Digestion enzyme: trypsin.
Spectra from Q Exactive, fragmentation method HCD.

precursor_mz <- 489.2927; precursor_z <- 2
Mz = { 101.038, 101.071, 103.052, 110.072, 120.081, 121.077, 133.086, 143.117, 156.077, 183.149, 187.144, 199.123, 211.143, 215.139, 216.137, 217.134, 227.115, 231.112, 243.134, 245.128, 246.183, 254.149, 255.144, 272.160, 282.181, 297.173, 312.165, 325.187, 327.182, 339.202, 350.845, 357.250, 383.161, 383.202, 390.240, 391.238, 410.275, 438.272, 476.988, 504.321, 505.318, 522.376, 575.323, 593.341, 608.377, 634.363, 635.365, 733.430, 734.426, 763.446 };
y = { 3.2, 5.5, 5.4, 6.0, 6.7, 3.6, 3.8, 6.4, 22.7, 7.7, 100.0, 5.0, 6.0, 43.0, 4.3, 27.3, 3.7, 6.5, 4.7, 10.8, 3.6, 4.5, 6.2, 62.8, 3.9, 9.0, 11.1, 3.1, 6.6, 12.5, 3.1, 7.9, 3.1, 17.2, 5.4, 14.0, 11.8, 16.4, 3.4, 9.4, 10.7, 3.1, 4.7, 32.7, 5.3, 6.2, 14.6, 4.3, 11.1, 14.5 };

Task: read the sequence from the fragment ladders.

The precursor's neutral mass is 976.571 Da, given m/z 489.2927 and charge 2+.

y series, reading in from the C-terminus, initial value water plus a proton (19.018):
y1 156.077: +137.059 = H
y2 255.144: +99.067 = V
y3 312.165: +57.021 = G
y4 383.202: +71.037 = A
y6 593.341: +210.139 = a mass that would fit L/I + P
y8 763.446: +170.105 = a mass that would fit A + V, or G + L/I
Last y ion to whole peptide (MH+): 214.13 = a mass that would fit L/I + T

b series, N-terminal residue first, counted from a proton (1.007):
b2 215.139: +214.132 = a mass that would fit L/I + T
b3 272.160: +57.021 = G

Joining the ladders at b 272.160 and y 593.341: 113.08 = L/I

Sequence with mass gaps: <gap 214.132>GL<gap 210.139>AGVH. L = Leu or Ile.

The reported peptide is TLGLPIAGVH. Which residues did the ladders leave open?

214.132 = TL (calculated 214.132)
210.139 = PI (calculated 210.137)
Calculated mass 976.571 Da; observed 976.571 Da.

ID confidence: 99%
Interpreted peaks: 110.07 [H immonium] | 156.08 [y1] | 183.15 [int(LP-CO)] | 187.14 [a2] | 211.14 [int(LP)] | 215.14 [b2] | 254.15 [b3-H2O] | 255.14 [y2] | 272.16 [b3] | 282.18 [int(PIA)] | 297.17 [y6 2+] | 312.17 [y3] | 339.20 [int(PIAG)] | 383.20 [y4] | 438.27 [int(PIAGV)] | 593.34 [y6] | 763.45 [y8]